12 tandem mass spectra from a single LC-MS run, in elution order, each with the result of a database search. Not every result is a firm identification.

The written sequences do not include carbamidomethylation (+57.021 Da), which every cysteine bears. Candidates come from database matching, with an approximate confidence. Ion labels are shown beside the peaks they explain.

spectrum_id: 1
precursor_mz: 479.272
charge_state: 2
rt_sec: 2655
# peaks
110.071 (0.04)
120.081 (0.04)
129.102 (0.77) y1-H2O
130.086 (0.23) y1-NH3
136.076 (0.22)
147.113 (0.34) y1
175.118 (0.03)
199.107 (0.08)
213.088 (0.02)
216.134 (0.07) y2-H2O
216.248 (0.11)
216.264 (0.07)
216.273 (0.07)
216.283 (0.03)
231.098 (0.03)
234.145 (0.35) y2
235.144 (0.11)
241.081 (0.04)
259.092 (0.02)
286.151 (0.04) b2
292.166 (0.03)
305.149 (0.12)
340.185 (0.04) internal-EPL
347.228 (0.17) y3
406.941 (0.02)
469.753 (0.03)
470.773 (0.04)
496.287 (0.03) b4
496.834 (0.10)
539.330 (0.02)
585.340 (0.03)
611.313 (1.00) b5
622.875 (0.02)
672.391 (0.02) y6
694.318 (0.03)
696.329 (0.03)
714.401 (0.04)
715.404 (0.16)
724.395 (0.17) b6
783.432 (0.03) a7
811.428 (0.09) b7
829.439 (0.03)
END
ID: REPLDISK - almost certain
Calculated monoisotopic mass: 956.5291 Da

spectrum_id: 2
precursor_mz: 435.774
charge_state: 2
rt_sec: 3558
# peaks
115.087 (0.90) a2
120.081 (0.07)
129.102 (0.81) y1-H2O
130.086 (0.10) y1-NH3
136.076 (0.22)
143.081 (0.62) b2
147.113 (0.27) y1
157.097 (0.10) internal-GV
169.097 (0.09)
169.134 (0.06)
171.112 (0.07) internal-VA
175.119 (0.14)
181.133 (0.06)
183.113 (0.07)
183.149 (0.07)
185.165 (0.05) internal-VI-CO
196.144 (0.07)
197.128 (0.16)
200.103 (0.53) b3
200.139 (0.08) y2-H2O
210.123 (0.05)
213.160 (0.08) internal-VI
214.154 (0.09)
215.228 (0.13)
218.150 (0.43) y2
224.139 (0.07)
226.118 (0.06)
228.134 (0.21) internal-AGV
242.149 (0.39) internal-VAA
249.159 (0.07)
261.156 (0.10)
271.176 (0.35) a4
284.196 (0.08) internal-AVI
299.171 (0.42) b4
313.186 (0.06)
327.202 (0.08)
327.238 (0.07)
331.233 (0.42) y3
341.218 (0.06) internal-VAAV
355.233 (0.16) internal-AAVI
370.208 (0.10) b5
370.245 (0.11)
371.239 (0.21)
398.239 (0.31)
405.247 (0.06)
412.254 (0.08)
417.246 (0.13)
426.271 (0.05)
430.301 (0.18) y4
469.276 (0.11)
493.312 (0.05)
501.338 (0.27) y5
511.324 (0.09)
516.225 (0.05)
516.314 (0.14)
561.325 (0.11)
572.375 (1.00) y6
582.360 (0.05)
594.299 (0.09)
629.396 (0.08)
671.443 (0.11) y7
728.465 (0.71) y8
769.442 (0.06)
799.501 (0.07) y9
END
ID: AAGVAAVIAK - almost certain
Calculated monoisotopic mass: 869.5335 Da

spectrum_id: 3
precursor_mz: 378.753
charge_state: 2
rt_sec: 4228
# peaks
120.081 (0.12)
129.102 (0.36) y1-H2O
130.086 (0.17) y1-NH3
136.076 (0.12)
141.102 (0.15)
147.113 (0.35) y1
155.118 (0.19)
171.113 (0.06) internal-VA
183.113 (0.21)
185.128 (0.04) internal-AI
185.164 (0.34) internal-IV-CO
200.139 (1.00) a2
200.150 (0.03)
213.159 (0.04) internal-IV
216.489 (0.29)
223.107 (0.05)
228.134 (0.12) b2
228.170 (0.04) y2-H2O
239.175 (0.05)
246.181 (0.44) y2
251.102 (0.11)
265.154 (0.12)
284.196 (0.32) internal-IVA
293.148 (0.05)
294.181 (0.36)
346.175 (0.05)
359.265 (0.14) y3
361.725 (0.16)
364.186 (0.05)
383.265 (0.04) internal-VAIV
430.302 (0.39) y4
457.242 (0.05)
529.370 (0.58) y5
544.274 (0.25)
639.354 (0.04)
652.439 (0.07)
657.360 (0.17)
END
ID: NIVAIVK - almost certain
Calculated monoisotopic mass: 755.4905 Da

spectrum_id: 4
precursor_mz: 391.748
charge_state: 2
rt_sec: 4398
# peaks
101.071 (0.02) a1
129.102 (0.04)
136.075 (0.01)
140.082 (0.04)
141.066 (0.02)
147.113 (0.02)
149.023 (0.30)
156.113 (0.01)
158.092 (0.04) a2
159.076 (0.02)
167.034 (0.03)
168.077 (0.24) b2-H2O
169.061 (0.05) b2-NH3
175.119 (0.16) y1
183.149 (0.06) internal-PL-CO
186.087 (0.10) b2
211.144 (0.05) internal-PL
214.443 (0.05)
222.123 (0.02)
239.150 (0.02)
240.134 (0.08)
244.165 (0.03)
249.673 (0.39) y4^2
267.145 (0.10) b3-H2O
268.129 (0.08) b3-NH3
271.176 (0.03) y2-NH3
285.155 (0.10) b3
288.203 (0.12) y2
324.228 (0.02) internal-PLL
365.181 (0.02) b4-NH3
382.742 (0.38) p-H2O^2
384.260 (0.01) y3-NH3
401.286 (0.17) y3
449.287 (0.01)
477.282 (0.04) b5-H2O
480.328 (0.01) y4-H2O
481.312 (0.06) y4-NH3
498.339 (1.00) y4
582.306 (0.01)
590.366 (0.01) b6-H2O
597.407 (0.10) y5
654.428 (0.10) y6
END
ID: QGVPLLR - almost certain
Calculated monoisotopic mass: 781.4810 Da

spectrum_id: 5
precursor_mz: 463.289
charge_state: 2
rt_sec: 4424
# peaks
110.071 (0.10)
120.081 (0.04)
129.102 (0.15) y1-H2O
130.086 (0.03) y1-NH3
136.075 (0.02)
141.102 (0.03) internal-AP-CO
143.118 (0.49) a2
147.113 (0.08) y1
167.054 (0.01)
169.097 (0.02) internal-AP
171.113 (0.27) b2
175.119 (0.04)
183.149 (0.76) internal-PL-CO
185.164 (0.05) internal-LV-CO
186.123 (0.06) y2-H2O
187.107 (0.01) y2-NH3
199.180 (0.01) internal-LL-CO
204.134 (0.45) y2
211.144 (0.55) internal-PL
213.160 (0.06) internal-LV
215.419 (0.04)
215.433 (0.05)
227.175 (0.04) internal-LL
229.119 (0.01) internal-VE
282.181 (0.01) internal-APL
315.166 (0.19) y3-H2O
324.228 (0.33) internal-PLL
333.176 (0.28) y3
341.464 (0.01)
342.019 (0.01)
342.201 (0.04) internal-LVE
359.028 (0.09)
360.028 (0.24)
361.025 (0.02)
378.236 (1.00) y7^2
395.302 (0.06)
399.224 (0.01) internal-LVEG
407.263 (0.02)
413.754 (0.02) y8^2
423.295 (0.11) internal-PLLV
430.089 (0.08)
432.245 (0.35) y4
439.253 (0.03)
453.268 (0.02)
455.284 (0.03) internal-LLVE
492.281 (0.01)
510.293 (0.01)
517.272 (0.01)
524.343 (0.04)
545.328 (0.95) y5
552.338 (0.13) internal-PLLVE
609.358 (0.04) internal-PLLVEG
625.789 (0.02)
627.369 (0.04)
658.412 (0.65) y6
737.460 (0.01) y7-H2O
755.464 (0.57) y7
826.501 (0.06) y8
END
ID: VAPLLVEGK - almost certain
Calculated monoisotopic mass: 924.5644 Da

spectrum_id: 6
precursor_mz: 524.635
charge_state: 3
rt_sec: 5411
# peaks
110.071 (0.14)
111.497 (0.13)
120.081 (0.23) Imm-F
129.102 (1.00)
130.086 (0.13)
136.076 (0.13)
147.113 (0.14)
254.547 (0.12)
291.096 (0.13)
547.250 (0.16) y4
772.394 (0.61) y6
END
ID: KLAFGLGLPKDEQR - about even

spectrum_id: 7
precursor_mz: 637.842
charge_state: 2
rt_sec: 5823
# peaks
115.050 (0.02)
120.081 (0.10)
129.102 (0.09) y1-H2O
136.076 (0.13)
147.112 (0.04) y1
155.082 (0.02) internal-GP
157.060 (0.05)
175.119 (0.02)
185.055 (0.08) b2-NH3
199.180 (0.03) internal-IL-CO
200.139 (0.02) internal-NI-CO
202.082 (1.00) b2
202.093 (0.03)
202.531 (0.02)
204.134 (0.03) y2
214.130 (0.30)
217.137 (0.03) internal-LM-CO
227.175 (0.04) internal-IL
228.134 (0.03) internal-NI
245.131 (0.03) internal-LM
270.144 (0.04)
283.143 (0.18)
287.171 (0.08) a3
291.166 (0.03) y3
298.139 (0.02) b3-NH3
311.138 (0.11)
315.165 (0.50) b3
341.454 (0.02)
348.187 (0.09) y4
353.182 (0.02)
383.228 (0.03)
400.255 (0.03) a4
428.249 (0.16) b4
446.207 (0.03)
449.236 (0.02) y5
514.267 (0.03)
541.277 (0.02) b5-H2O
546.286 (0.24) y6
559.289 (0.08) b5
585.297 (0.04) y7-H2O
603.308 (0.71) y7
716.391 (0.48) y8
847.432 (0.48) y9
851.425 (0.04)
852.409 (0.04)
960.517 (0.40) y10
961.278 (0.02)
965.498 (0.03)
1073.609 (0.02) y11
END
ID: SNILMIGPTGSGK - almost certain
Calculated monoisotopic mass: 1273.6700 Da

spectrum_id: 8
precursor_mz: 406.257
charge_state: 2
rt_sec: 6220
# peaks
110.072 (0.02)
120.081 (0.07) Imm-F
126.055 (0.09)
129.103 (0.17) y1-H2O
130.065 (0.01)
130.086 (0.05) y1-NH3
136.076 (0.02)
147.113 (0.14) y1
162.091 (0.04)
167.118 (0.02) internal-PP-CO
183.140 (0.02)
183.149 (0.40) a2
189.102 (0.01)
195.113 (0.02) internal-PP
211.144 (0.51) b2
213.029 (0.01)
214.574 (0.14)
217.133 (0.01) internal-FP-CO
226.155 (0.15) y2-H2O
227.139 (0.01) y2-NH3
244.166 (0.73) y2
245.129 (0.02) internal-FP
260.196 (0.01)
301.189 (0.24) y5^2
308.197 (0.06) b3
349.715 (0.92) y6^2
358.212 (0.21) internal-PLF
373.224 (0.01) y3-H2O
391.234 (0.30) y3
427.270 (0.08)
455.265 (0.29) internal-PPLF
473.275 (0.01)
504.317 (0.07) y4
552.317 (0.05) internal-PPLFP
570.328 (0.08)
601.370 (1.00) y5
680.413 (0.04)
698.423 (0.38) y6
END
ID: IPPLFPK - almost certain
Calculated monoisotopic mass: 810.5004 Da

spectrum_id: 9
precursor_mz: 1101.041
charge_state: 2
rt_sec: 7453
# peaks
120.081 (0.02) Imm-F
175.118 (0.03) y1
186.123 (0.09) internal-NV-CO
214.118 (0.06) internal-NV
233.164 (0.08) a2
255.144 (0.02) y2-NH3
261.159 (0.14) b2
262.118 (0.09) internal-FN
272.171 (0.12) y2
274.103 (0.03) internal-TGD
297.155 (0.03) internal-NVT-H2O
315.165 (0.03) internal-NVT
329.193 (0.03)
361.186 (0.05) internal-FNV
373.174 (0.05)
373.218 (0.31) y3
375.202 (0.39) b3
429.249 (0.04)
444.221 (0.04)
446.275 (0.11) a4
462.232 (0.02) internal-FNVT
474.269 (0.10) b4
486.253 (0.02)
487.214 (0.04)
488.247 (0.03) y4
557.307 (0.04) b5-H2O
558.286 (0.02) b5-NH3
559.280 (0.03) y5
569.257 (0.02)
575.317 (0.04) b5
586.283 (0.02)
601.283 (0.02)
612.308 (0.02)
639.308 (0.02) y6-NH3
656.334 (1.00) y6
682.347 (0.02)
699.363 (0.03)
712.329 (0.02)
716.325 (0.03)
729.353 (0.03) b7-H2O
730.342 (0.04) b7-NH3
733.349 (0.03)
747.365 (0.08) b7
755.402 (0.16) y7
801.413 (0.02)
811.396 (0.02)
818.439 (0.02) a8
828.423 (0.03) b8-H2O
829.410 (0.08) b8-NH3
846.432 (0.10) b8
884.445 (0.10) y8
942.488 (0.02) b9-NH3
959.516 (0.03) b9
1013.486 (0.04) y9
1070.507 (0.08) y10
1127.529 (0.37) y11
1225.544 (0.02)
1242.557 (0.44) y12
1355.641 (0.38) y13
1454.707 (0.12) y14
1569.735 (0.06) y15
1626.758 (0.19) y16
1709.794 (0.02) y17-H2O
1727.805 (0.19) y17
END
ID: IFNVTGDVIDGGEEVPADTPR - almost certain
Calculated monoisotopic mass: 2200.0648 Da

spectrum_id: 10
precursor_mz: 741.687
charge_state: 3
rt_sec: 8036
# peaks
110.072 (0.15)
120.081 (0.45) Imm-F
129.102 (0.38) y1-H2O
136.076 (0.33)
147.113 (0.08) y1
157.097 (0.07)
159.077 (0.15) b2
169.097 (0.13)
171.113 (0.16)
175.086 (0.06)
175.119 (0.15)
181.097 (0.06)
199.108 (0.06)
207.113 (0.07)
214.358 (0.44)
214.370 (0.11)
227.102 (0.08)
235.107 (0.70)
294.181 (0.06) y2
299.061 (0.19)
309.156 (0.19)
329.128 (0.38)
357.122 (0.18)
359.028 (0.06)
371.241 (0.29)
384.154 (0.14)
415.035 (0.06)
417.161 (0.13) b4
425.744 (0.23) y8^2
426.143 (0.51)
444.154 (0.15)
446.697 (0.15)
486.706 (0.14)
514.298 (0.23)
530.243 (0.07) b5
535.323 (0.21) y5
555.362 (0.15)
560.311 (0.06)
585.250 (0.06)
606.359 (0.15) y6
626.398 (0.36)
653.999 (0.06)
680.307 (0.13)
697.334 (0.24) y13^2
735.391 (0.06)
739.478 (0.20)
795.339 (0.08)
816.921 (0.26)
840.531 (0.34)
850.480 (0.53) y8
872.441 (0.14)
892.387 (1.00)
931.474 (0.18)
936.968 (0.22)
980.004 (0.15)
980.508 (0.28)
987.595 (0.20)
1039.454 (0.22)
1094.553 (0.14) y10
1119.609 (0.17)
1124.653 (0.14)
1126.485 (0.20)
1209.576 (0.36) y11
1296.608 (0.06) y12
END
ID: TGEEISVNPSDDEPFAGLAFK - almost certain
Calculated monoisotopic mass: 2222.0379 Da
Further peaks fit a co-eluting peptide: DFPTQYETDHFTLAAIPVR (3+, m/z 741.04): y1 175.119, y3 371.241, y5 555.362, y6 626.398, y7 739.478, y8 840.531, y9 987.595, y10 1124.653

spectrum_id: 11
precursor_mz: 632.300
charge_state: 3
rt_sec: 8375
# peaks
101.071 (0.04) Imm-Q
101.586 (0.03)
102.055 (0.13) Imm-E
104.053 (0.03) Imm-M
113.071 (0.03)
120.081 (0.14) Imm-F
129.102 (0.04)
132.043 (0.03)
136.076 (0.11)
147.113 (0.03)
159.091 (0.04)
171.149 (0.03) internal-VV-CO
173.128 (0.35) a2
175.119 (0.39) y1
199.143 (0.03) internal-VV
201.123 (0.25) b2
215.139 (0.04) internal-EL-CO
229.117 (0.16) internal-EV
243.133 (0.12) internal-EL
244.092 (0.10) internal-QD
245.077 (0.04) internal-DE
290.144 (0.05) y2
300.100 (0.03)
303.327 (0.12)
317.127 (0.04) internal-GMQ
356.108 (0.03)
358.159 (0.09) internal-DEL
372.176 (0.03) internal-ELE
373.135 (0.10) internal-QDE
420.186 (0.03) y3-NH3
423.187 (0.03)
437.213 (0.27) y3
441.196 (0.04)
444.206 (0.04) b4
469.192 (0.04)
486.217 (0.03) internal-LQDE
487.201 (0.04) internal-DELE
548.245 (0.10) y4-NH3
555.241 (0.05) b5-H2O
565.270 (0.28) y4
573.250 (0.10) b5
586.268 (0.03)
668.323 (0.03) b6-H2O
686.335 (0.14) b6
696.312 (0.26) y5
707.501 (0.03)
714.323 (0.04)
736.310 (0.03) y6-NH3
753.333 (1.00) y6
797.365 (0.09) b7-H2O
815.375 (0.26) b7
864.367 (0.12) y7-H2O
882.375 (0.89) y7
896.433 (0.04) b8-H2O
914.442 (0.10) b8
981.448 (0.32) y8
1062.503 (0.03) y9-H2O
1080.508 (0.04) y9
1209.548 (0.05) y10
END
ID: SLQDELEVVEGMQFDR - almost certain
Calculated monoisotopic mass: 1893.8778 Da

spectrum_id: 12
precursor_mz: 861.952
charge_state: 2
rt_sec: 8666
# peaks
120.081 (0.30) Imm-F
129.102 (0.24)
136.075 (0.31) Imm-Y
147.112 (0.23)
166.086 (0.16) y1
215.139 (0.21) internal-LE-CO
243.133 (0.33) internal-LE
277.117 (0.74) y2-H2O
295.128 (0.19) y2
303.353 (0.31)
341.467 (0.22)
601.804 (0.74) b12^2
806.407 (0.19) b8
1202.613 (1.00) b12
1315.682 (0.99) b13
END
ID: KPYATASSPLEGLIEF - highly likely
Calculated monoisotopic mass: 1721.8876 Da

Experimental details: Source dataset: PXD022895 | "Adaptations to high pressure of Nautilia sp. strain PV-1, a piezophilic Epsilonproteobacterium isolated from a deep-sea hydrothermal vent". Material from Nautilia sp. PV-1 was analysed. Sample conditions: strain: PV-1; material: cells; genome: NZ_CP026530. For digestion, trypsin was used. Acquisition was done on Q Exactive HF.